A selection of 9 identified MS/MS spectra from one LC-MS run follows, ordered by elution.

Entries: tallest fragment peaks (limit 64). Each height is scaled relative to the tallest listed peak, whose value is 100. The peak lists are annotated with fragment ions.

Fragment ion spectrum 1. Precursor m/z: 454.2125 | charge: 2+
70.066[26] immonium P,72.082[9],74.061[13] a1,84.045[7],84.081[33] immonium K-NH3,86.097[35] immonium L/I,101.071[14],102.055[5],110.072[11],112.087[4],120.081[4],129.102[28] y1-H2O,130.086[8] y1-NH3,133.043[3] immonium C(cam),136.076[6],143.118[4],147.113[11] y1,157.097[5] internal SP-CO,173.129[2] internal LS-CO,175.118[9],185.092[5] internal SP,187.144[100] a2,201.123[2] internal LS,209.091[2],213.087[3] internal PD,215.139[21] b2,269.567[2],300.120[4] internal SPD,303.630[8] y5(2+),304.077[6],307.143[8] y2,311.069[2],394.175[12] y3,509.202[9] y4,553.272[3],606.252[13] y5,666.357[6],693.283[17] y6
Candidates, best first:
  TLSPDSC(+57.02)K | 99%
Monoisotopic mass: 906.4117 Da | Precursor mass error: -1.4 ppm | Order not shown by the fragments: T1-L2

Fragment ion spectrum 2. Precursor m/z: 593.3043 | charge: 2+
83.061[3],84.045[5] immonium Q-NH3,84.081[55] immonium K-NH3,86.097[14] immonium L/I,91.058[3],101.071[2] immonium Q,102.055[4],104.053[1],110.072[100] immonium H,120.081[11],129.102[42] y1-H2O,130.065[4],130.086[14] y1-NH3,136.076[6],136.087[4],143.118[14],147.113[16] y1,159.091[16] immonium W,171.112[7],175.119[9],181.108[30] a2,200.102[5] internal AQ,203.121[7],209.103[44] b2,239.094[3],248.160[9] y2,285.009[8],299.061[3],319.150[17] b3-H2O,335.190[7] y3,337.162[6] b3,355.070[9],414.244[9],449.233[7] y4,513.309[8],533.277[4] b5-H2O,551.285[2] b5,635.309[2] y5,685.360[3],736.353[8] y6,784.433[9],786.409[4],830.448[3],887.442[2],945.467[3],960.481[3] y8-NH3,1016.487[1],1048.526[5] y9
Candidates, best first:
  HAQITWNSTK | 99%
Monoisotopic mass: 1184.5938 Da | Precursor mass error: +0.2 ppm | Order not shown by the fragments: none

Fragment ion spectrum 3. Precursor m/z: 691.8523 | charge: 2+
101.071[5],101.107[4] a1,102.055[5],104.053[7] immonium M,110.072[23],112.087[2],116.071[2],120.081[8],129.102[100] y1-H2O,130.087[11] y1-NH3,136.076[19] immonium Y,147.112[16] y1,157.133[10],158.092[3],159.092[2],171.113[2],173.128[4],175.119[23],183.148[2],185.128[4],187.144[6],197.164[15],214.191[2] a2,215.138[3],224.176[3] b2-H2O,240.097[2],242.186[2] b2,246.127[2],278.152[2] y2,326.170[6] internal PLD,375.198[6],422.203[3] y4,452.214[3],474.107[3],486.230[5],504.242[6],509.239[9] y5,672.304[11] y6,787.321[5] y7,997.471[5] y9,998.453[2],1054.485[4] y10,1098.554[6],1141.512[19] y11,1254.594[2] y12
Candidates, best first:
  KISGPLDYSGSMK | 99%
Monoisotopic mass: 1381.6912 Da | Precursor mass error: -0.8 ppm | Source protein: (thale cress) hypothetical protein (AXX17_At1g73560, A0A178WI32) | Order not shown by the fragments: P5-L6, G10-S11

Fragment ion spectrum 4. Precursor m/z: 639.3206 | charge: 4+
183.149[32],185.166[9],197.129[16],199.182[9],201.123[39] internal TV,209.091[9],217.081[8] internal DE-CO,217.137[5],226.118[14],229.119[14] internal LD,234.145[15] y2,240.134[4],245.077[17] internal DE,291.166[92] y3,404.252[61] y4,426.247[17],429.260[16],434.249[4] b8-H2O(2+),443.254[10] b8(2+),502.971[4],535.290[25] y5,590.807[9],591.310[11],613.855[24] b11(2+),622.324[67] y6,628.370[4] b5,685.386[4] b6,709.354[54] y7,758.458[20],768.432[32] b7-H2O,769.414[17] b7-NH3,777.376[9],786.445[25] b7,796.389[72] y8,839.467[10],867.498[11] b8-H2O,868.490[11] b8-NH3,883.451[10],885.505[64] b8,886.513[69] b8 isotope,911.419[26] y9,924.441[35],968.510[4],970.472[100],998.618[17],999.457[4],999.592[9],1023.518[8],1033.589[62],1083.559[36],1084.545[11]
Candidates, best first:
  KKEELGTVILDEGGSSDSSSMIGSK | 99%
Monoisotopic mass: 2553.2480 Da | Precursor mass error: +2.1 ppm | Order not shown by the fragments: K1-L5, I9-D11, E12-S16, S24-K25

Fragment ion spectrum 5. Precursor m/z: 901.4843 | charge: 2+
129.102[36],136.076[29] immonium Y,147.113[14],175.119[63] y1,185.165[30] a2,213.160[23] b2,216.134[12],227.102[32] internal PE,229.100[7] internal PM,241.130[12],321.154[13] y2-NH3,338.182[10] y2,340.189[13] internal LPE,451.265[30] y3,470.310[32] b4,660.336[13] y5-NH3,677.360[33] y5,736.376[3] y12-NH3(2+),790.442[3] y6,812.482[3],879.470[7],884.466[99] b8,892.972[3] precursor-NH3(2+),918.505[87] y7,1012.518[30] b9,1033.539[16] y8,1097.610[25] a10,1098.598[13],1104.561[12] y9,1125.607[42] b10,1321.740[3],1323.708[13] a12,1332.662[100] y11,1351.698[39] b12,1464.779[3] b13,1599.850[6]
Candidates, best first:
  VLTRPMADQLPEIYR | 99%
Monoisotopic mass: 1800.9556 Da | Precursor mass error: -0.9 ppm | Order not shown by the fragments: V1-L2, T3-R4, P5-M6, P11-E12

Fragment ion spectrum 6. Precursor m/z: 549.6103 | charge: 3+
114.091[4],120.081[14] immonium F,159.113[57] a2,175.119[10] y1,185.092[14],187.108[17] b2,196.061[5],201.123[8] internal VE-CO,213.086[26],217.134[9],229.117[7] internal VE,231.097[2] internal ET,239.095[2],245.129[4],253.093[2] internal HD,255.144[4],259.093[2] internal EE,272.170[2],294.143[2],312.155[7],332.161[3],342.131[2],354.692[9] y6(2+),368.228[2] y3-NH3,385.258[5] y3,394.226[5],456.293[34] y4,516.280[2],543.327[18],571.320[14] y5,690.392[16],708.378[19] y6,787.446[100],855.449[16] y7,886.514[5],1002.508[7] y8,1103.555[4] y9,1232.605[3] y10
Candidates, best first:
  SVVEETFFHDAPLR | 98%
Monoisotopic mass: 1645.8100 Da | Precursor mass error: -0.6 ppm | Order not shown by the fragments: S1-V2, V3-E4, P12-L13
Probably co-isolated: DPVPFSLAPR, 2+, precursor 549.80. Ions: b2 213.09, y2 272.17, b3 312.16, y5 543.33, y6 690.39, y7 787.45, y8 886.51

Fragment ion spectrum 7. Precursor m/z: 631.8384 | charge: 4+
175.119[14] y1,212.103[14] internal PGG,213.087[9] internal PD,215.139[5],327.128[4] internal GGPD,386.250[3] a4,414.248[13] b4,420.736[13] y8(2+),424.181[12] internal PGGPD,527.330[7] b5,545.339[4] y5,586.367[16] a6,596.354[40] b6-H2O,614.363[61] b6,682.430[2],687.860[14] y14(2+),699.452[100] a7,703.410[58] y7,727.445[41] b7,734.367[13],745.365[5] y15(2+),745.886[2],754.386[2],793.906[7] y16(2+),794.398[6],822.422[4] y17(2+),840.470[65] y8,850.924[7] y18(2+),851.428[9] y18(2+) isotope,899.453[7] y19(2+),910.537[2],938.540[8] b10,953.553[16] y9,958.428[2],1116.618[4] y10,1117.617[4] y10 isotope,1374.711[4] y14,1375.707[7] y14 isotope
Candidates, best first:
  RGSIISIPGGPDGGGSYIHASALVSR | 99%
Monoisotopic mass: 2523.3194 Da | Precursor mass error: +2.0 ppm | Source protein: Monosaccharide-sensing protein 1 (MSSP1, Q96290) | Order not shown by the fragments: R1-I4, G13-S16, A20-S21, A22-S25

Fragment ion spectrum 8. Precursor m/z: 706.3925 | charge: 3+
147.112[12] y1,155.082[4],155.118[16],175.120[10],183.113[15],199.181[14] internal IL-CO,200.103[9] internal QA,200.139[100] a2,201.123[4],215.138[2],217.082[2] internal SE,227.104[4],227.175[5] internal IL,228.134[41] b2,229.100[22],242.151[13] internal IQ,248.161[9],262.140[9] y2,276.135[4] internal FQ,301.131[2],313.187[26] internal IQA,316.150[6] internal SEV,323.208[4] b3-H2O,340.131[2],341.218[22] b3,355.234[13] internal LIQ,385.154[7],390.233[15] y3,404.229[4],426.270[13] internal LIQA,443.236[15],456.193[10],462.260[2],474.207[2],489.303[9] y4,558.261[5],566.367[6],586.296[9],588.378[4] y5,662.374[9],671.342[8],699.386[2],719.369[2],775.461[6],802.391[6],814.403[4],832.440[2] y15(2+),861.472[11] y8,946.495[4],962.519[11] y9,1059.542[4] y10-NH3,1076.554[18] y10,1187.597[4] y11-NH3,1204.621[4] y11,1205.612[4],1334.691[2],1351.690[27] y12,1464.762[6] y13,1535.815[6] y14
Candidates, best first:
  NILIQAIFQNTGSEVVKDK | 99%
Monoisotopic mass: 2116.1528 Da | Precursor mass error: +1.3 ppm | Order not shown by the fragments: N1-I2, G12-E14

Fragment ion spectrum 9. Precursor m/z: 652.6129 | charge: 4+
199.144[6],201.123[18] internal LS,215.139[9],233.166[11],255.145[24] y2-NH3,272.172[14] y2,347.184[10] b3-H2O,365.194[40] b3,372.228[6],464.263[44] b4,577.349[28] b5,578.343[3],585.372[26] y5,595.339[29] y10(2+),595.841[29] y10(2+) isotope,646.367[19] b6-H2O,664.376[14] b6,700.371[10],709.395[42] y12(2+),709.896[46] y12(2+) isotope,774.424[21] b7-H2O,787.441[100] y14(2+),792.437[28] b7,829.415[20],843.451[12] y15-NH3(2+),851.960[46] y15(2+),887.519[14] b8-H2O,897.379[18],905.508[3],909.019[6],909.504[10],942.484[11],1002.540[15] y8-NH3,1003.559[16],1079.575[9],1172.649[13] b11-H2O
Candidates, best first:
  NLHVLSQLEGVDLGIYRDTVLPR | 99%
Monoisotopic mass: 2606.4180 Da | Precursor mass error: +1.7 ppm | Order not shown by the fragments: N1-H3, G10-V11, D12-L13, G14-D18, T19-L21, P22-R23

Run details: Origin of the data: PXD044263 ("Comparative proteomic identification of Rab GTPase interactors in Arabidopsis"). organism=Arabidopsis thaliana. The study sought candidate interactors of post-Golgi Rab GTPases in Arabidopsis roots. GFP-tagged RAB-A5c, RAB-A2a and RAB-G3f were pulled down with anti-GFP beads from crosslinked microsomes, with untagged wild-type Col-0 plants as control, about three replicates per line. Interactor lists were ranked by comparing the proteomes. Experimental condition: strain: Col-0; material: roots; treatment: naphthyl acetic acid; dose: 5 µM; time: 3 days after treatment (17 days growth); medium: 0.3x Murashige and Skoog, 1% sucrose, liquid; extract: anti-GFP co-immunoprecipitation of crosslinked microsomes. Digested with trypsin. MS/MS acquired on Q Exactive.